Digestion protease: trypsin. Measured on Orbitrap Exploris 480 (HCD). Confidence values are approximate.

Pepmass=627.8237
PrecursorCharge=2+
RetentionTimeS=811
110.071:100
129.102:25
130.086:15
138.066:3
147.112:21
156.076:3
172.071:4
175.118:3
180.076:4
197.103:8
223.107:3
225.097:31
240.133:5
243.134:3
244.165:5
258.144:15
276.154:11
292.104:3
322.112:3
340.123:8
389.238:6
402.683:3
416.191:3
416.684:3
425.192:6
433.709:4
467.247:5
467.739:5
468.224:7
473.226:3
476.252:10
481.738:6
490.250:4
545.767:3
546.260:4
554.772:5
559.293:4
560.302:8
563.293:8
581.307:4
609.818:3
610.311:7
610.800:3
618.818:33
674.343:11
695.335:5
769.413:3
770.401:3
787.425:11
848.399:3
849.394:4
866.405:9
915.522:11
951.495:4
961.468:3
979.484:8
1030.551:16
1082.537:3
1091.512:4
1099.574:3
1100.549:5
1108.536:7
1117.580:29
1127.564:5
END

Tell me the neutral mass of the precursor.
1253.633 Da; that is (m/z − 1.00728) times 2.

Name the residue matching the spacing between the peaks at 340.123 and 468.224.
A gap of 128.101 fits lysine (K), residue mass 128.095.

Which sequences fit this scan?
HSDKLNGNLEK
P(correct): 99%

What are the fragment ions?
y1 (147.112) | y2 (276.154) | y3 (389.238) | y5 (560.302) | y6 (674.343) | y7 (787.425) | y8 (915.522) | y9 (1030.551) | y10 (1117.580) | y10++ (559.293) | b2 (225.097) | b3 (340.123) | b4 (468.224) | b5 (581.307) | b8 (866.405) | b8++ (433.709) | b9 (979.484) | b9++ (490.250) | b10 (1108.536) | b10++ (554.772) | y1-H2O (129.102) | y1-NH3 (130.086) | y2-H2O (258.144) | y7-H2O (769.413) | y7-NH3 (770.401) | y10-H2O (1099.574) | y10-NH3 (1100.549) | b3-H2O (322.112) | b5-H2O (563.293) | b8-H2O (848.399) | b8-NH3++ (425.192) | b9-NH3++ (481.738) | b10-NH3 (1091.512) | b10-H2O++ (545.767) | b10-NH3++ (546.260) | a2 (197.103) | a9 (951.495) | precursor-H2O++ (618.818) | int NG (172.071) | int LE (243.134) | imm. H (110.071)